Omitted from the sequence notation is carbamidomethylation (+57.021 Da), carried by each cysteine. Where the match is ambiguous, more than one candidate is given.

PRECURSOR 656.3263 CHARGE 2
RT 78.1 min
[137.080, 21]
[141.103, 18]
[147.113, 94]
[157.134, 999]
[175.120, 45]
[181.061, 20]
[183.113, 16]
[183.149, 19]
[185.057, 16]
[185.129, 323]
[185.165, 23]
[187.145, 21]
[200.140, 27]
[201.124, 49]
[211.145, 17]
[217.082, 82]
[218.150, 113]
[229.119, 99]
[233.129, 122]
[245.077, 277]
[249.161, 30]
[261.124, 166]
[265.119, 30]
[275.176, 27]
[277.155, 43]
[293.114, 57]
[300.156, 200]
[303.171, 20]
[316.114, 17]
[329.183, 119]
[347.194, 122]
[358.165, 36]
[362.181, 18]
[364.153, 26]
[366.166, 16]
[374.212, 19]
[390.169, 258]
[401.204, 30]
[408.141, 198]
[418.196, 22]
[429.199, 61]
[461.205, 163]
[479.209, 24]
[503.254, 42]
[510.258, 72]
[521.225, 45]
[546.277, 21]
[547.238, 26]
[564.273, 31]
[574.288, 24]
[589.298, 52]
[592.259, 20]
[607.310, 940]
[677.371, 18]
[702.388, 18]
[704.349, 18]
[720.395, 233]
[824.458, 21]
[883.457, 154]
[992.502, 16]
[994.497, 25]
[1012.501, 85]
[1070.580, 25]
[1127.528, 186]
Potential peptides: {"ALDEYLPYEAK": "confident"}
Modified residues: none
Molecular formula: C61H90N12O20
Calculated monoisotopic mass: 1310.6394 Da
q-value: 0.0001
Observed mass: 1310.638 Da
Order not shown by the fragments: A1-L2
Fragment ions: y1 at 147.11, y2 at 218.15, y3 at 347.19, y4 at 510.26, y5 at 607.31, y6 at 720.40, y7 at 883.46, y8 at 1012.50, y9 at 1127.53, y9(2+) at 564.27, b2 at 185.13, b3 at 300.16, b4 at 429.20, b5 at 592.26, y2-H2O at 200.14, y2-NH3 at 201.12, y3-H2O at 329.18, y5-H2O at 589.30, y6-H2O at 702.39, y8-H2O at 994.50, a2 at 157.13, a4 at 401.20, int. LP-CO at 183.15, int. LP at 211.15, int. DE-CO at 217.08, int. LD at 229.12, int. PY-CO at 233.13, int. DE at 245.08, int. YL-CO at 249.16, int. PY at 261.12, int. EY-CO at 265.12, int. YL at 277.16, int. EY at 293.11, int. LDE at 358.17, int. YEA at 364.15, int. PYE at 390.17, int. DEY at 408.14, int. PYEA at 461.21, int. EYLP at 503.25, int. LDEY at 521.23

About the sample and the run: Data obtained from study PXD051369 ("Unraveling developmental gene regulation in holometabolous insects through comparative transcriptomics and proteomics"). Taxon: Bombyx mori. Recorded for this sample: material: whole animal; time: pupa, day 3 post-pupation; stage: pupa. Proteolysis: trypsin. Instrument used: Orbitrap Exploris 480. Fragmentation used: HCD.